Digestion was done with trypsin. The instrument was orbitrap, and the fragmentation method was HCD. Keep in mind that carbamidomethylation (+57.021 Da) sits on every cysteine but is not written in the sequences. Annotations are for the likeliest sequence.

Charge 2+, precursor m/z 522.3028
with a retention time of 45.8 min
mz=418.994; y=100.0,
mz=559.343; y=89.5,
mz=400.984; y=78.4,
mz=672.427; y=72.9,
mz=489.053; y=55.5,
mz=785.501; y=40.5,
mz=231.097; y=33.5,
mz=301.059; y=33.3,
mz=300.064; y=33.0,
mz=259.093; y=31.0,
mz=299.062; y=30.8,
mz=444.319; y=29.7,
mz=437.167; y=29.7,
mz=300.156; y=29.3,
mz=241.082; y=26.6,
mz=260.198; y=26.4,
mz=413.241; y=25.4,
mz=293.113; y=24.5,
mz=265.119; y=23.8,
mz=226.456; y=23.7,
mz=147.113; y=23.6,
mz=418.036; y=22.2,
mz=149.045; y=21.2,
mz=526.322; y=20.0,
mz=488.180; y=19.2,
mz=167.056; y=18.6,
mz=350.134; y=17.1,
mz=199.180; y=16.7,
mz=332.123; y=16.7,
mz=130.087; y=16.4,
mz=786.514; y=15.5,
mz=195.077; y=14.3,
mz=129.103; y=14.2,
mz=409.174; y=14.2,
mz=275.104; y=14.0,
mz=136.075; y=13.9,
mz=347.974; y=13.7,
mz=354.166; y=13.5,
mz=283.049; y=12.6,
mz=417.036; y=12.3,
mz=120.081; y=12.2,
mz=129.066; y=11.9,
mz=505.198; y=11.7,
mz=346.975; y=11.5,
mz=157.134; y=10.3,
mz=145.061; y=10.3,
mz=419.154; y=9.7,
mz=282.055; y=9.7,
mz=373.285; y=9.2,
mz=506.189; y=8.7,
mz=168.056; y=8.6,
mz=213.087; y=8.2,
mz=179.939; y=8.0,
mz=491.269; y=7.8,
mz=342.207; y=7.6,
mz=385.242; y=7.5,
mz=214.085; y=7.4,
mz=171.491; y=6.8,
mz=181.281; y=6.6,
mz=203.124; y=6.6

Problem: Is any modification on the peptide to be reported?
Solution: No, nothing to report.

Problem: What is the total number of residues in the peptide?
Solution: The peptide has 9 residues.

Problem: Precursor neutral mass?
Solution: By the relation M = (m/z − 1.00728) × 2, M is 1042.591 Da.

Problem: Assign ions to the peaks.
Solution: {"147.113": "y1 +K", "260.198": "y2 +I", "373.285": "y3 +L", "444.319": "y4 +A", "559.343": "y5 +D", "672.427": "y6 +L", "785.501": "y7 +L", "259.093": "b2 +EE", "129.103": "y1-H2O", "130.087": "y1-NH3", "241.082": "b2-H2O", "354.166": "b3-H2O", "231.097": "a2", "300.156": "internal-LDA", "413.241": "internal-LLDA"}

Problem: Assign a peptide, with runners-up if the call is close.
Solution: EELLDALIK (confidence 0.99)

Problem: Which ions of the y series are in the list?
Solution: y1, y2, y3, y4, y5, y6 and y7.

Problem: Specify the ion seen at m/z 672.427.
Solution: m/z 672.427 represents y6, namely the last 6 residues (LDALIK), charge 1+.

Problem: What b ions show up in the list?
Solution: b2.